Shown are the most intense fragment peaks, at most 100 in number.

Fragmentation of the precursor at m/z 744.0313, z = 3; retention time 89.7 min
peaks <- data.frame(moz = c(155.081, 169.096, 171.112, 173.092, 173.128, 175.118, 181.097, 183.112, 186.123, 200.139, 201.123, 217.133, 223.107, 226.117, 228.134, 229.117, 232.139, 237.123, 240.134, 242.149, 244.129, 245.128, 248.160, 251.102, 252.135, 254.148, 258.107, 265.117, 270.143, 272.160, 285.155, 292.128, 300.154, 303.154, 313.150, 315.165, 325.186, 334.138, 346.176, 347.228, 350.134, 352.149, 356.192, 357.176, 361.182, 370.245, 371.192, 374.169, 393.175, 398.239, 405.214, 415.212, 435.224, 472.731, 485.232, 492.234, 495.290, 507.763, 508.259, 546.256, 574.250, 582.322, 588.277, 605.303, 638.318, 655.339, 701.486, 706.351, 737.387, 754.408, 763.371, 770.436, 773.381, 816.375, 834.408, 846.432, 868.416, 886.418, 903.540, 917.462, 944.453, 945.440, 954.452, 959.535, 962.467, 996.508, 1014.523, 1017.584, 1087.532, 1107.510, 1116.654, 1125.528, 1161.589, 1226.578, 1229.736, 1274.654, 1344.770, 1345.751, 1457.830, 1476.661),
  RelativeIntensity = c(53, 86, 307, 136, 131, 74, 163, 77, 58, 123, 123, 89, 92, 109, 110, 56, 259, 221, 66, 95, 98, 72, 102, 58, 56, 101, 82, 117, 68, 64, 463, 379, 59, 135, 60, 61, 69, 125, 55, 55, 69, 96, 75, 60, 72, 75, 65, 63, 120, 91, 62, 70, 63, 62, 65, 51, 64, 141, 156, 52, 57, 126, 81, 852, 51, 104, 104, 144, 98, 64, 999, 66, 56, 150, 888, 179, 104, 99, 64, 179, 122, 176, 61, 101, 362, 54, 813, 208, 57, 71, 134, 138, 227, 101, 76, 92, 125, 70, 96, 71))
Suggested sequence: GINLQEVSYTYQAGTPFEGR (confidence 0.99)
Modified residues: none
Chemical formula: C99H148N26O33
Intensity explained: 61%
Protein match: Energy-coupling factor transporter ATP-binding protein EcfA2 (ecfA2, Q8DRS0)
Location: 2-21
Species: Streptococcus mutans
Measured neutral mass: 2229.072 Da
Residues whose order the peaks leave open: G1-I2, Q5-E6, S8-Y9, P16-F17
Ions assigned: y1 = 175.118, y2 = 232.139, y3 = 361.182, y3++ = 181.097, y5 = 605.303, y5++ = 303.154, y6 = 706.351, y7 = 763.371, y8 = 834.408, y9 = 962.467, y10 = 1125.528, y11 = 1226.578, y13 = 1476.661, b2 = 171.112, b3 = 285.155, b4 = 398.239, b6 = 655.339, b7 = 754.408, y5-NH3 = 588.277, y9-H2O = 944.453, y9-NH3 = 945.440, y9-H2O++ = 472.731, y10-H2O = 1107.510, b6-NH3 = 638.318, b7-NH3 = 737.387, b10-H2O = 1087.532, a4 = 370.245, IN-CO internal = 200.139, EV-CO internal = 201.123, PF-CO internal = 217.133, SY-CO internal = 223.107, IN internal = 228.134, EV internal = 229.117, YT-CO internal = 237.123, LQ internal = 242.149, PF internal = 245.128, SY internal = 251.102, QE internal = 258.107, YT internal = 265.117, YQ internal = 292.128, FEG internal = 334.138, TPF internal = 346.176, SYT internal = 352.149, NLQ internal = 356.192, QEV internal = 357.176, LQE internal = 371.192, PFE internal = 374.169, TYQ internal = 393.175, NLQE internal = 485.232

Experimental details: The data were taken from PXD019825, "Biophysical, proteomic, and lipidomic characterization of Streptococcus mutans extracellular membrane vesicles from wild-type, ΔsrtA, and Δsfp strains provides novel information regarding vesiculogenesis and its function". Sample origin: Streptococcus mutans serotype C. The digestion used trypsin. The measurements were made on Q Exactive HF.